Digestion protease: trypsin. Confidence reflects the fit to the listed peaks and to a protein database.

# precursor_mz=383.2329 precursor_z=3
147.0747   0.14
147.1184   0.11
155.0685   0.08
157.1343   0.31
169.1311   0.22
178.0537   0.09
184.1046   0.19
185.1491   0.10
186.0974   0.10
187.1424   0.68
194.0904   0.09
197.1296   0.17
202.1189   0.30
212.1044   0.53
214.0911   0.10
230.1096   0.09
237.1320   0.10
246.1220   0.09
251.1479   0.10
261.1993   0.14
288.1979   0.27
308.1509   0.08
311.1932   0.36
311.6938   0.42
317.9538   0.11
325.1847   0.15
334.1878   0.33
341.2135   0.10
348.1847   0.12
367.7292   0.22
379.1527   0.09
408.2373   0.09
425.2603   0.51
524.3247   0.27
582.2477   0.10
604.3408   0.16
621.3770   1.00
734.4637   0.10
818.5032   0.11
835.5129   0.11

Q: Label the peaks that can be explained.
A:
- 288.1979: y2 +IR
- 425.2603: y3 +H
- 524.3247: y4 +V
- 621.3770: y5 +P
- 311.1932: y5++
- 734.4637: y6 +L
- 367.7292: y6++
- 835.5129: y7 +T
- 408.2373: y3-NH3
- 604.3408: y5-NH3
- 157.1343: a2
- 169.1311: internal PV-CO
- 197.1296: internal PV
- 202.1189: internal QT-CO
- 212.1044: internal QT-H2O
- 230.1096: internal QT
- 237.1320: internal VH
- 251.1479: internal HI
- 334.1878: internal PVH

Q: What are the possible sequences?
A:
1) ALQTLPVHIR (prob. 99%)